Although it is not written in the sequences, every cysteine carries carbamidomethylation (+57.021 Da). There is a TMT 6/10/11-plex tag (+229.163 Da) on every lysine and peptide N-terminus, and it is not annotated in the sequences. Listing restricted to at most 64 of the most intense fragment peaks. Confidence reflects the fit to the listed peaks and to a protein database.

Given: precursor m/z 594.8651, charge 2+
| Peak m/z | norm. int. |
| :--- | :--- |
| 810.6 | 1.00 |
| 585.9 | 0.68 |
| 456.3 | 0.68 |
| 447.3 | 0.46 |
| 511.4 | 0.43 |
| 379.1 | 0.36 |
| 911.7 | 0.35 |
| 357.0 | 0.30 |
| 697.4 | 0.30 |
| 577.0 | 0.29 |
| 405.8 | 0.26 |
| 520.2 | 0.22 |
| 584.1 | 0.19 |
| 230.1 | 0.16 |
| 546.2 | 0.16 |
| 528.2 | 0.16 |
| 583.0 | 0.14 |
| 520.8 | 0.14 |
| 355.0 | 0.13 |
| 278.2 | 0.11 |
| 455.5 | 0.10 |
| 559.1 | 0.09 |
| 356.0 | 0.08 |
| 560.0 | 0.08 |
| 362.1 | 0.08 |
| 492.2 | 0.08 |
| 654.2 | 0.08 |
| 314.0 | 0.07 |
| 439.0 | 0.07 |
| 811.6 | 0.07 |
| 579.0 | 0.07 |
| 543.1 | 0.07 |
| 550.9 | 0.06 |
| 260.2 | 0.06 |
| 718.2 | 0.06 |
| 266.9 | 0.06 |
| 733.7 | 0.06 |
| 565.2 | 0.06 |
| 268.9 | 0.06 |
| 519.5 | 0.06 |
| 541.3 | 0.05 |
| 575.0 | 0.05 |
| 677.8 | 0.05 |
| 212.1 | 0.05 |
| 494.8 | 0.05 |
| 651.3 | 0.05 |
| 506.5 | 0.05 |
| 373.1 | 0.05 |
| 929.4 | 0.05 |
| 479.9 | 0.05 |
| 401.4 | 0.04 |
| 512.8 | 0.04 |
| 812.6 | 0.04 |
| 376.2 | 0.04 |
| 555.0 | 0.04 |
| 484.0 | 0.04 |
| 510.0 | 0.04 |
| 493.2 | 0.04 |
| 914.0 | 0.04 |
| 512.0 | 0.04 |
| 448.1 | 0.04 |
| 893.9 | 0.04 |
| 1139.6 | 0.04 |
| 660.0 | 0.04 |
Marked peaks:
260.2	y_2-H2O
278.2	y_2
362.1	y_3-NH3
379.1	y_3
456.3	b_2
492.2	y_4
584.1	b_3
585.9	precursor-H2O^2
697.4	b_4
810.6	b_5
811.6	b_5 iso1
911.7	b_6
Rank 1: LLQLLTQM 95%
Modifications: only the fixed ones | Molecular formula: C51[13C]4H98N11[15N]O14S | Mass error: +0.5 ppm | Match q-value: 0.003 | From protein: Dynein heavy chain 2 (PAPYR_7518, A0ABQ8UCZ1) | Protein positions: 1996-2003 | Species: Paratrimastix pyriformis | Precursor neutral mass: 1187.716 Da | Cleavage: one end was not made by the enzyme | Residues whose order the peaks leave open: L1-L2, Q7-M8

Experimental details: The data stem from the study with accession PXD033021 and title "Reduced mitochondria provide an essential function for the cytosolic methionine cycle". Sample from Paratrimastix pyriformis. Experimental condition: material: cells; tmt channels: differential centrifugation subcellular fractions (LOPIT). The digest was prepared with trypsin. Acquired on Orbitrap Fusion with CID. Low-resolution MS/MS; allow 0.5 m/z on fragment masses.